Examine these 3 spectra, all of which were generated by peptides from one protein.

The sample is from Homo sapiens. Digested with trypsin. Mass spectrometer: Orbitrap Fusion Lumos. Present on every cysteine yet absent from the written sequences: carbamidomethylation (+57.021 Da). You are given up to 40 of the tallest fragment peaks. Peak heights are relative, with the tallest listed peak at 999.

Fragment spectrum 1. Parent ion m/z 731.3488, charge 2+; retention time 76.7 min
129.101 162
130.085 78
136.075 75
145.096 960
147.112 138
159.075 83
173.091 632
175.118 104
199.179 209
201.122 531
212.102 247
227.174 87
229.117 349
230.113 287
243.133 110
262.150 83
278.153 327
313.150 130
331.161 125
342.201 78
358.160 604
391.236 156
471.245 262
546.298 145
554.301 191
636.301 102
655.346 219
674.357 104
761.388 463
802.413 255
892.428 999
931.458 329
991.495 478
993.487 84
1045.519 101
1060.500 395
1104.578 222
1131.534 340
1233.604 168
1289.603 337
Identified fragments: 147.112 -> y1 | 278.153 -> y2 | 391.236 -> y3 | 554.301 -> y4 | 655.346 -> y5 | 802.413 -> y6 | 931.458 -> y7 | 1060.500 -> y8 | 1131.534 -> y9 | 1289.603 -> y11 | 173.091 -> b2 | 230.113 -> b3 | 331.161 -> b4 | 129.101 -> y1-18 | 130.085 -> y1-17 | 636.301 -> y11-18^2+ | 212.102 -> b3-18 | 313.150 -> b4-18 | 145.096 -> a2 | 159.075 -> int GT | 136.075 -> Imm-Y
Putative peptide: TAGTAEEFTYIMK
Estimated confidence: near certain

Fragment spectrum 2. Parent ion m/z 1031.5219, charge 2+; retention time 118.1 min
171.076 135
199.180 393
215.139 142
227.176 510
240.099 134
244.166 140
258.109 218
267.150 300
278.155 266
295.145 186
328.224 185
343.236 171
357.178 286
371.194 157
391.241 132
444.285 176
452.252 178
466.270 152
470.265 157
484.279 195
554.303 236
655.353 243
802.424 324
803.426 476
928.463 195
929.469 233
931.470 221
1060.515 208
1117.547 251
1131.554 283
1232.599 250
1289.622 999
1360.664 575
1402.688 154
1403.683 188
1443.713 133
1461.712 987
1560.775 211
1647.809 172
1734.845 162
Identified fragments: 278.155 -> y2 | 391.241 -> y3 | 554.303 -> y4 | 655.353 -> y5 | 802.424 -> y6 | 931.470 -> y7 | 1060.515 -> y8 | 1131.554 -> y9 | 1232.599 -> y10 | 1289.622 -> y11 | 1360.664 -> y12 | 1461.712 -> y13 | 1560.775 -> y14 | 1647.809 -> y15 | 1734.845 -> y16 | 227.176 -> b2 | 328.224 -> b3 | 1443.713 -> y13-18 | 484.279 -> b5-18 | 199.180 -> a2 | 215.139 -> int LT
Putative peptide: ILTSSVTAGTAEEFTYIMK
Estimated confidence: near certain

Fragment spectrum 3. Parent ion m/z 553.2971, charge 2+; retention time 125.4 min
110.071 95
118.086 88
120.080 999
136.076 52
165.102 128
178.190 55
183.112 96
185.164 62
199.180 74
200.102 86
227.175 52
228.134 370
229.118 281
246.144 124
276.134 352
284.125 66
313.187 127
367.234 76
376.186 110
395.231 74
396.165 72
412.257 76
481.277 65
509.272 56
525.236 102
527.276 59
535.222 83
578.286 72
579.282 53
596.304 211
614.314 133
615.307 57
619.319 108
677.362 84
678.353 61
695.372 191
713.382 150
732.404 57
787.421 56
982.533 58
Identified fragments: 118.086 -> y1 | 246.144 -> y2 | 200.102 -> b2 | 313.187 -> b3 | 412.257 -> b4 | 527.276 -> b5 | 614.314 -> b6 | 713.382 -> b7 | 228.134 -> y2-18 | 229.118 -> y2-17 | 376.186 -> y3-17 | 395.231 -> b4-17 | 509.272 -> b5-18 | 596.304 -> b6-18 | 695.372 -> b7-18 | 276.134 -> int FQ | 120.080 -> Imm-F
Putative peptide: QALVDSVFQV
Estimated confidence: near certain

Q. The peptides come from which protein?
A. Retinol-binding protein 3 (RBP3, P10745).

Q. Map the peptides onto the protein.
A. QALVDSVFQV (423-432), ILTSSVTAGTAEEFTYIMK (1141-1159), TAGTAEEFTYIMK (1147-1159).

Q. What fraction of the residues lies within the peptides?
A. Of 1247 residues, they cover 29 (2%).